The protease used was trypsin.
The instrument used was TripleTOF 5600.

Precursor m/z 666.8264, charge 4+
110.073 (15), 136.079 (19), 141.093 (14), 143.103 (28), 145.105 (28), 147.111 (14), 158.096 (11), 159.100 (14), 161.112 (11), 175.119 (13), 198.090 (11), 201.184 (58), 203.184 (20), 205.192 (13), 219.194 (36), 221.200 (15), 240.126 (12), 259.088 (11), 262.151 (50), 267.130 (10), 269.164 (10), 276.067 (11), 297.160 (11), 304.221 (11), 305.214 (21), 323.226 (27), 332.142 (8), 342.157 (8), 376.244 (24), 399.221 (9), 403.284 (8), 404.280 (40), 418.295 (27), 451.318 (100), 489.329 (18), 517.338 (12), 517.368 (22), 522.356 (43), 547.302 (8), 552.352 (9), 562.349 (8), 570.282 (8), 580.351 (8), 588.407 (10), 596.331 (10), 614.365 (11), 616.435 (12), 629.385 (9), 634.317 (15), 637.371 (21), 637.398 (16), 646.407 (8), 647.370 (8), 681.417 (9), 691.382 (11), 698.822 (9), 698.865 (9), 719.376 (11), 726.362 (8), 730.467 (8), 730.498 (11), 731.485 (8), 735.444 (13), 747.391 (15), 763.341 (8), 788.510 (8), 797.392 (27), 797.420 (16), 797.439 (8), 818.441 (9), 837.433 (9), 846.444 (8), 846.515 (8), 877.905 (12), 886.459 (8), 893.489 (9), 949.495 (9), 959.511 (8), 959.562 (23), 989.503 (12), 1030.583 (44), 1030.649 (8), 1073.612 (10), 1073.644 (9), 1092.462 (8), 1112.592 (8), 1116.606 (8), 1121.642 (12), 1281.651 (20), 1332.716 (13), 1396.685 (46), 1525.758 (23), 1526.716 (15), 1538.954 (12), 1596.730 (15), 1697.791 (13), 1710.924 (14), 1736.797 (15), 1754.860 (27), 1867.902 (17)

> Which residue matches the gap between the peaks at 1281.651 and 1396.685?
The gap amounts to 115.034; the matching residue is aspartate (D) at residue mass 115.027.

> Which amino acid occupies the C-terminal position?
Lysine, i.e. K.

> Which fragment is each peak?
y1 (451.32), b9 (1396.69), y2 (522.36), b1 (418.30), b13 (1754.86), whole tag (305.21), y3 (637.37), b8 (1281.65), b14 (1867.90), y4 (797.42), b13-18 (1736.80), b12 (1697.79), b13^2+ (877.91), b7 (1121.64), y6-18 (949.50), y11-18^2+ (763.34), b3 (646.41)

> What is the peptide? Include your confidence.
(itraq8)-LLDRDGFC(cam)DEATGLC(cam)DAK(itraq8) (confidence 0.99)

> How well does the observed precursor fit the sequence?
The calculated m/z comes out at 666.8359, for an error of -14.2 ppm.

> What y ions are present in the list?
y1, y2, y3 and y4.

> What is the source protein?
Thylakoid lumenal protein (Ahy_A05g025837, A0A444Z8Z4), residues 245 to 262.

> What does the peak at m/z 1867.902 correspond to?
The ion b14 gives the peak at m/z 1867.902; it corresponds to the first 14 residues (LLDRDGFCDEATGL), charge 1+.